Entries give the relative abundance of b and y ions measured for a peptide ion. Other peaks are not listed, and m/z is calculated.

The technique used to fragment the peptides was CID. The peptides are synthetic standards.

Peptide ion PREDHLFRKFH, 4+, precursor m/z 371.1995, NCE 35
895.442 | 1 "b7"
847.494 | 1 "y6"
748.374 | 1 "b6"
734.410 | 2 "y5"
663.857 | 1 "b10^2+"
635.290 | 8 "b5"
614.815 | 2 "y9^2+"
590.323 | 2 "b9^2+"
587.341 | 1 "y4"
550.293 | 1 "y8^2+"
526.275 | 1 "b8^2+"
498.231 | 29 "b4"
492.780 | 26 "y7^2+"
462.246 | 7 "y10^3+"
448.225 | 1 "b7^2+"
442.907 | 69 "b10^3+"
431.240 | 9 "y3"
424.250 | 100 "y6^2+"
410.212 | 1 "y9^3+"
393.884 | 9 "b9^3+"
383.204 | 18 "b3"
374.690 | 3 "b6^2+"
367.708 | 1 "y5^2+"
351.186 | 6 "b8^3+"
328.856 | 62 "y7^3+"
318.148 | 32 "b5^2+"
303.145 | 3 "y2"
299.152 | 1 "b7^3+"
294.174 | 2 "y4^2+"
283.169 | 2 "y6^3+"
254.161 | 9 "b2"
250.129 | 26 "b6^3+"
249.619 | 26 "b4^2+"
216.124 | 1 "y3^2+"
212.435 | 1 "b5^3+"
196.452 | 1 "y4^3+"
192.106 | 2 "b3^2+"
156.077 | 13 "y1"
144.418 | 1 "y3^3+"
127.584 | 1 "b2^2+"

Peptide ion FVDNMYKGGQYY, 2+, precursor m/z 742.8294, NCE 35
1337.583 | 1 "y11"
1303.578 | 9 "b11"
1238.515 | 46 "y10"
1140.514 | 69 "b10"
1123.488 | 31 "y9"
1012.456 | 11 "b9"
1009.445 | 18 "y8"
955.434 | 4 "b8"
898.413 | 17 "b7"
878.404 | 100 "y7"
770.318 | 22 "b6"
715.341 | 36 "y6"
669.295 | 3 "y11^2+"
652.292 | 49 "b11^2+"
619.761 | 2 "y10^2+"
607.254 | 41 "b5"
587.246 | 9 "y5"
570.761 | 13 "b10^2+"
562.247 | 14 "y9^2+"
530.225 | 1 "y4"
506.731 | 1 "b9^2+"
505.226 | 1 "y8^2+"
478.221 | 1 "b8^2+"
476.214 | 6 "b4"
473.203 | 2 "y3"
449.710 | 1 "b7^2+"
439.706 | 1 "y7^2+"
358.174 | 1 "y6^2+"
345.145 | 35 "y2"

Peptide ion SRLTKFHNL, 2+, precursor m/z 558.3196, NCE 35
984.537 | 1 "b8"
872.499 | 4 "y7"
870.494 | 23 "b7"
759.415 | 4 "y6"
733.436 | 19 "b6"
658.367 | 3 "y5"
586.367 | 24 "b5"
530.272 | 23 "y4"
514.804 | 3 "y8^2+"
492.772 | 74 "b8^2+"
458.272 | 11 "b4"
436.753 | 6 "y7^2+"
435.751 | 100 "b7^2+"
383.204 | 19 "y3"
380.211 | 1 "y6^2+"
367.221 | 1 "b6^2+"
357.224 | 2 "b3"
246.145 | 7 "y2"
244.140 | 3 "b2"